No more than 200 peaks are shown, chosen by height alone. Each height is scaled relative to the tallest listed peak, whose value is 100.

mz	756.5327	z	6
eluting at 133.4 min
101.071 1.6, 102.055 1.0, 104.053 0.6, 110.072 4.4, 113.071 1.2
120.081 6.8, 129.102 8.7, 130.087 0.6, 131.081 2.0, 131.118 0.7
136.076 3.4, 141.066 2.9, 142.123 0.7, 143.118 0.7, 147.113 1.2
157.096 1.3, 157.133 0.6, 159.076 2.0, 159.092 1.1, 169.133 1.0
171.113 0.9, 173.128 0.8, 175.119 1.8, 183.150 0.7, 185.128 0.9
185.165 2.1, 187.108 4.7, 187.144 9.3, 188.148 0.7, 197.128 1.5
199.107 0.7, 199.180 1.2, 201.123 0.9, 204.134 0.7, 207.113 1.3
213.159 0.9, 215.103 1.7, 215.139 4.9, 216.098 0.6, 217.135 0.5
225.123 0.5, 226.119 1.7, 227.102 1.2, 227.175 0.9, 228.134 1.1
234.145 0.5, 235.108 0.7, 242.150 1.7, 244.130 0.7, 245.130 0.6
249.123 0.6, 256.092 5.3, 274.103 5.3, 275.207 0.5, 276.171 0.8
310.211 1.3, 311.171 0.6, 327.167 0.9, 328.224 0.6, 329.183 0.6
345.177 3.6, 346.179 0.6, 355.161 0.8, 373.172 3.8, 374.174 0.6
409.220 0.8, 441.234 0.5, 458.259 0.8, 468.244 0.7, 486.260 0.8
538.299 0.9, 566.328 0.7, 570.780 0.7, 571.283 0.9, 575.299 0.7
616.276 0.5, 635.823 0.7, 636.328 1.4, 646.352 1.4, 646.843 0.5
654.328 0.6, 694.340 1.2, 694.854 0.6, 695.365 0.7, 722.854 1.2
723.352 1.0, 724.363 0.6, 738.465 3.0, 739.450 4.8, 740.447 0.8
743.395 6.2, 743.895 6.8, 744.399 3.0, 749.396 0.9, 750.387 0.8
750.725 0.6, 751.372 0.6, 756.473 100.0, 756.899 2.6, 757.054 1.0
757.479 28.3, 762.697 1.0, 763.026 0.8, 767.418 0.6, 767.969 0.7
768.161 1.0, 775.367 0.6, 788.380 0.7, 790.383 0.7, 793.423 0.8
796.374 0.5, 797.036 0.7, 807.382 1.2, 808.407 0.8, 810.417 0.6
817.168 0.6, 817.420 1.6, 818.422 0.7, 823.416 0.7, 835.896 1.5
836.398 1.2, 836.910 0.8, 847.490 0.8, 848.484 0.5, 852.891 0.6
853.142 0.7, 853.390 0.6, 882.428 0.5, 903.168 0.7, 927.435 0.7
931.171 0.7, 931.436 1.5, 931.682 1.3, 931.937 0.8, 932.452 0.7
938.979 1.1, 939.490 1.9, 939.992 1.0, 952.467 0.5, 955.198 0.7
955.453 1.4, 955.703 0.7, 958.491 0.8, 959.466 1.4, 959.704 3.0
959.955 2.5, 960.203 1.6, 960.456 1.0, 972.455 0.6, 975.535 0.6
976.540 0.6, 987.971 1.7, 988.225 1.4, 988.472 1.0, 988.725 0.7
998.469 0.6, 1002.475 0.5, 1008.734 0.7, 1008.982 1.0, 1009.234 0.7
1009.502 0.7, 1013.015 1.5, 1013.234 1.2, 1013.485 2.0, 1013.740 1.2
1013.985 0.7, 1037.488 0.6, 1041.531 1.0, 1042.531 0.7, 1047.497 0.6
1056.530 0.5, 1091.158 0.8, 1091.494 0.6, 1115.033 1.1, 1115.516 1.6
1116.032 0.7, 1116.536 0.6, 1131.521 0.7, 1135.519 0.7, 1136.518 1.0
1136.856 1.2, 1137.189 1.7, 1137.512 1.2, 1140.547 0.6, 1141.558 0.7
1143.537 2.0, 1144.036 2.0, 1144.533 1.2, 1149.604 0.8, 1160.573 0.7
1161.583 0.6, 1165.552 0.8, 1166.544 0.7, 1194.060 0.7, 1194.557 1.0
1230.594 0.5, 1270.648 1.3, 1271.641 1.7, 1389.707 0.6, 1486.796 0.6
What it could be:
  GTDVITLLNTVHYDSDQFKTPQEFNPEHFLDDNH[Carbamidomethyl]SFKK | long shot
  GTDVITLLNTVHYDSDQFKTPQEFNPEHFLDDNHSFK[Carbamidomethyl]K | long shot
Positional isomers that this scan does not fully resolve.
Observed mass: 4533.153 Da
Interpreted peaks (best match): y1 147.113, y2 275.207, y6 817.420, y6(2+) 409.220, y7 932.452, y8 1047.497, y9 1160.573, y10(2+) 654.328, y11(2+) 722.854, y13(2+) 835.896, y18(2+) 1143.537, y18(3+) 762.697, y19(2+) 1194.060, y19(3+) 796.374, y27(3+) 1136.518, b2 159.076, b3 274.103, b4 373.172, b5 486.260, b20(3+) 750.387, b25(3+) 955.453, y1-H2O 129.102, y1-NH3 130.087, b2-H2O 141.066, b3-H2O 256.092, b4-H2O 355.161, b5-H2O 468.244, a2 131.081, a4 345.177, a5 458.259, internal ITL-H2O 310.211, internal LNT-H2O 311.171, internal TPQ 327.167, internal ITL 328.224, internal LNT 329.183, internal PQEFN 616.276, immonium Q 101.071, immonium E 102.055, immonium H 110.072, immonium F 120.081, immonium Y 136.076, a4 13C 346.179, b4 13C 374.174, y11(2+) 13C 723.352, b20(3+) 13C 750.725, y18(3+) 13C 763.026, y6 13C 818.422, y13(2+) 13C 836.398, y27(3+) 13C 1136.856, y27(3+) 13C2 1137.189, y18(2+) 13C 1144.036, y18(2+) 13C2 1144.533, y9 13C 1161.583, y19(2+) 13C 1194.557

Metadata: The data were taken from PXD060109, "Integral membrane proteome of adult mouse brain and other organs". The sample was prepared from Mus musculus. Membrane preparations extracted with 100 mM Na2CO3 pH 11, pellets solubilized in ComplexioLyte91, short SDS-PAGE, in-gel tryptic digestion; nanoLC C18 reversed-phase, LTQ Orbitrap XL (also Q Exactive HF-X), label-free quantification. Recorded for this sample: genotype: wild type; material: lung; extract: integral membrane fraction (carbonate-extracted); time: adult. The digesting enzyme was trypsin.